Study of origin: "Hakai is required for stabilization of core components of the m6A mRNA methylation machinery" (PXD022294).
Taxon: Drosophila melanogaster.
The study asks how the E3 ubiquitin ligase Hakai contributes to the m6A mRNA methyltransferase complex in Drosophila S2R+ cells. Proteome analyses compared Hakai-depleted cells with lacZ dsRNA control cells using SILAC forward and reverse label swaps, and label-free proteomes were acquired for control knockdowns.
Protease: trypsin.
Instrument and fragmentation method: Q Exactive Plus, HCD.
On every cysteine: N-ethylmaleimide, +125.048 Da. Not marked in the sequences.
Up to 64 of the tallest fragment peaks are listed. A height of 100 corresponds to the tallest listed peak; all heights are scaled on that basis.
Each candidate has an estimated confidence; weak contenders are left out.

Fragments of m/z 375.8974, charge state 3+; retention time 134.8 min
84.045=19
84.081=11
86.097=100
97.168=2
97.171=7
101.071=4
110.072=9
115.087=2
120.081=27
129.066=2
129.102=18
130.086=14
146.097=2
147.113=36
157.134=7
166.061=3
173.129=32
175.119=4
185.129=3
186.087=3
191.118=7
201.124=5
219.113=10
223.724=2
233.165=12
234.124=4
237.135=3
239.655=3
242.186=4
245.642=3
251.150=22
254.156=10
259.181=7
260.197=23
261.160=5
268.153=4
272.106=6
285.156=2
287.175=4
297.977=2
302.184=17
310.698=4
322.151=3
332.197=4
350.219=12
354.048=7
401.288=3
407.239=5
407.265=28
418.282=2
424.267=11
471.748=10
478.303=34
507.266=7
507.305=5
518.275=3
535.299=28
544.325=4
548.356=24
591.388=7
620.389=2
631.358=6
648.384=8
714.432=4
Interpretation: LHVGQLAFLK (confidence 99%)
Mass error: -0.2 ppm; Bonds covered: 8 of 9; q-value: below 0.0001; Taxon: Drosophila melanogaster; Neutral mass: 1124.670 Da; Order taken from the database: L1-H2
Fragment matches: imm. Q-17 84.045; imm. K-17 84.081; imm. L/I 86.097; imm. Q 101.071; imm. H 110.072; imm. F 120.081; y1-18 129.102; y1-17 130.086; y1 147.113; internal LA-28 157.134; internal LA 185.129; internal GQ 186.087; internal AF-28 191.118; internal AF 219.113; internal FL-28 233.165; internal HV 237.135; y4^2 239.655; y2-18 242.186; b2 251.150; y2 260.197; internal FL 261.160; b5^2 268.153; internal VGQ 285.156; internal LAF 332.197; b3 350.219; b4 407.239; y3 407.265; y4 478.303; a5 507.305; b5-17 518.275; b5 535.299; y5 591.388; a6 620.389; b6-17 631.358; b6 648.384